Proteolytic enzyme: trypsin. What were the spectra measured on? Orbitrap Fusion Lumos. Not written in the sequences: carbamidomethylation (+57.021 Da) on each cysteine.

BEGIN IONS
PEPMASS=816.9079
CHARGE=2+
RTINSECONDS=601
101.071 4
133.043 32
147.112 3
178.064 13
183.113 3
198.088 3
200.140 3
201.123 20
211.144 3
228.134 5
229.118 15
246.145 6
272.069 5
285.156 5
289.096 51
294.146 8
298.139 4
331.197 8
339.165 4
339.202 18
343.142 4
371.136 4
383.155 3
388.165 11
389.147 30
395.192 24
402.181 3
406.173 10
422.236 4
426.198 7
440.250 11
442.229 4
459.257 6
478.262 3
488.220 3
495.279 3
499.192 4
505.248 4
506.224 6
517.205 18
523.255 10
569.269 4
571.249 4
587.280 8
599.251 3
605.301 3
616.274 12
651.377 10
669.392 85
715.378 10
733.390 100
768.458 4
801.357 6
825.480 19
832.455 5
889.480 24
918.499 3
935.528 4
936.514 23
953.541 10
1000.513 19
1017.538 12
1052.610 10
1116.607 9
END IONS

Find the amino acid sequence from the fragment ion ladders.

The precursor sits at m/z 816.9079 with charge 2+, so the neutral mass is 1631.801 Da.

From a start of water plus a proton (19.018), the y ions read from the C-terminal end:
y1 147.112: +128.094 = K
y2 294.146: +147.034 = M(+15.99)
y3 395.192: +101.046 = T
y4 523.255: +128.063 = Q
y6 733.390: +210.135 = possibly L/I + P (order not shown)
y7 832.455: +99.065 = V
y8 889.480: +57.025 = G
y9 1017.538: +128.058 = Q
y10 1116.607: +99.069 = V
Subtract the last y ion from the whole peptide (MH+): 516.20 = a stretch of undetermined residues

Series: b; read from: N-terminus; start: a proton (1.007):
b2 229.118: +228.111 = possibly D + L/I, or E + V, or M + P (order not shown)
b3 389.147: +160.029 = C(+57.02)
b4 517.205: +128.058 = Q
b5 616.274: +99.069 = V
b7 801.357: +185.083 = possibly A + N, or G + Q (order not shown)

These steps get as far as [gap 228.111]CQVQGV[gap 210.135]QTM[Oxidation]K, leaving the gaps open.

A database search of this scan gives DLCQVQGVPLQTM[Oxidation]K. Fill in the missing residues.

- DL: calculated 228.111, observed 228.111
- PL: calculated 210.137, observed 210.135
Peptide mass: 1631.801 Da (calculated).

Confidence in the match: 99%
Peak assignments: imm(Q) = 101.07; imm(C(cam)) = 133.04; y1 = 147.11; internal-QV-CO = 200.14; a2 = 201.12; internal-PL = 211.14; internal-QV = 228.13; b2 = 229.12; internal-VQG = 285.16; internal-CQ = 289.10; y2 = 294.15; y3-CH4SO = 331.20; internal-PLQ = 339.20; b3-H2O = 371.14; internal-CQV = 388.17; b3 = 389.15; y3 = 395.19; internal-LCQ = 402.18; internal-PLQT = 440.25; y4-CH4SO = 459.26; b4-H2O = 499.19; y4-H2O = 505.25; y4-NH3 = 506.22; b4 = 517.21; y4 = 523.26; internal-PLQTM[Oxidation] = 587.28; b5-NH3 = 599.25; b5 = 616.27; y6-CH4SO = 669.39; y6-H2O = 715.38; y6 = 733.39; y7-CH4SO = 768.46; b7 = 801.36; y8-CH4SO = 825.48; y7 = 832.46; y8 = 889.48; y9-CH4SO = 953.54; y9-NH3 = 1000.51; y9 = 1017.54; y10-CH4SO = 1052.61; y10 = 1116.61